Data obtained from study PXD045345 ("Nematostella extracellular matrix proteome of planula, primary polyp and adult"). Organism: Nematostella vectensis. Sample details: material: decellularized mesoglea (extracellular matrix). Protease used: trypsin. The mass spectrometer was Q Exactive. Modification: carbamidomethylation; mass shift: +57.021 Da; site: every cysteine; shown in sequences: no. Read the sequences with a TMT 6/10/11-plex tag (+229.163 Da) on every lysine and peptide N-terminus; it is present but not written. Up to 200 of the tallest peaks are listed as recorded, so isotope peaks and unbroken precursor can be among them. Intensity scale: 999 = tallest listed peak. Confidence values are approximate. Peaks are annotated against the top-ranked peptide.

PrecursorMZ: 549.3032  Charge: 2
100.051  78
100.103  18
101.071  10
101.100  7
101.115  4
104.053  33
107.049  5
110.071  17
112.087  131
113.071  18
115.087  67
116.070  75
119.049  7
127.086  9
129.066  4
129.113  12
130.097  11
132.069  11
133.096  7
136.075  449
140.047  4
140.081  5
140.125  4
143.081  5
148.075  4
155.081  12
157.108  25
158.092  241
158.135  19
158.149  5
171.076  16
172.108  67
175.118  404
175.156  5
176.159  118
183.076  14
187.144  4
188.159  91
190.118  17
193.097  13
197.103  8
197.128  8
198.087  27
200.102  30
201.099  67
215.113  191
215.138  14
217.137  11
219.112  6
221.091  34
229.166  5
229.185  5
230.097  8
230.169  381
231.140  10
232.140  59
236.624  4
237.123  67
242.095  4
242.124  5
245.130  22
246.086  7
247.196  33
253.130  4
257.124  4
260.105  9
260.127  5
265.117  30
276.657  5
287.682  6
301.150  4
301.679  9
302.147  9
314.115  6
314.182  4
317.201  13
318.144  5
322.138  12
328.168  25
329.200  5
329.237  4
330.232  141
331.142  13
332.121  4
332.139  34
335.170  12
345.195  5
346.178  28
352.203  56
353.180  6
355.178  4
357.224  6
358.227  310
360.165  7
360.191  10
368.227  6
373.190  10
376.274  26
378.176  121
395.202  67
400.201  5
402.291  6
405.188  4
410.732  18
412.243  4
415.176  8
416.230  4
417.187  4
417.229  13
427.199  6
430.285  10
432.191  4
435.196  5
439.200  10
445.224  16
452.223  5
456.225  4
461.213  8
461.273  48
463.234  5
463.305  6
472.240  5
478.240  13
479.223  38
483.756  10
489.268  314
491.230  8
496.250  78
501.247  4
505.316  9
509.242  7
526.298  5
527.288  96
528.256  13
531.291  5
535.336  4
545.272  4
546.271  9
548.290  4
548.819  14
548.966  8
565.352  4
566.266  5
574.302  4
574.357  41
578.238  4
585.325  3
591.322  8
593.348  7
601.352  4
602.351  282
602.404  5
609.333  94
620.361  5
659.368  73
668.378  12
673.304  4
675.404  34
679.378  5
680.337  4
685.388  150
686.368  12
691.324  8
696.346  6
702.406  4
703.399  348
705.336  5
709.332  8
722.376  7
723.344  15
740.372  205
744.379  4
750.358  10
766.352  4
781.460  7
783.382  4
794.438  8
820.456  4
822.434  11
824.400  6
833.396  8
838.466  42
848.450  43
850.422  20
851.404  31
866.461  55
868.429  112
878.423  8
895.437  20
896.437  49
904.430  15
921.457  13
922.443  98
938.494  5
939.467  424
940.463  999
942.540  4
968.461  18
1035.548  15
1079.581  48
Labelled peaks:
136.075 → imm Y
175.118 → y1
230.169 → intact tag
703.399 → b4
489.268 → b2
358.227 → b1
602.351 → b3
158.092 → y1-NH3
740.372 → y6
215.113 → y2-NH3
685.388 → b4-H2O
330.232 → a1
112.087 → imm R-NH3
378.176 → y3-NH3
609.333 → y5
496.250 → y4
237.123 → int TY-CO
395.202 → y3
232.140 → y2
866.461 → b5
461.273 → a2
848.450 → b5-H2O
838.466 → a5
574.357 → a3
479.223 → y4-NH3
221.091 → int YG
675.404 → a4
104.053 → imm M
265.117 → int TY
346.178 → int MLT
328.168 → int MLT-H2O
157.108 → y1-H2O
245.130 → int ML
723.344 → y6-NH3
215.138 → int LT
478.240 → y4-H2O
193.097 → int YG-CO
686.368 → b4-NH3
322.138 → int TYG
129.113 → imm R
217.137 → int ML-CO
101.071 → imm Q
197.128 → int LT-H2O
591.322 → y5-H2O
509.242 → int MLTY
472.240 → b2-NH3
187.144 → int LT-CO
585.325 → b3-NH3
Ranked matches:
- QMLTYGR (99%)
Mods: only the fixed ones
Chemical formula: C45[13C]4H81N12[15N]O13S
Calculated monoisotopic mass: 1096.5902 Da
Intensity explained: 56%
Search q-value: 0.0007
Source protein: Mitochondrial-processing peptidase subunit beta (NEMVEDRAFT_v1g168160, A7S9Y6)
Observed mass: 1096.592 Da
Order not fixed by the main ion series: none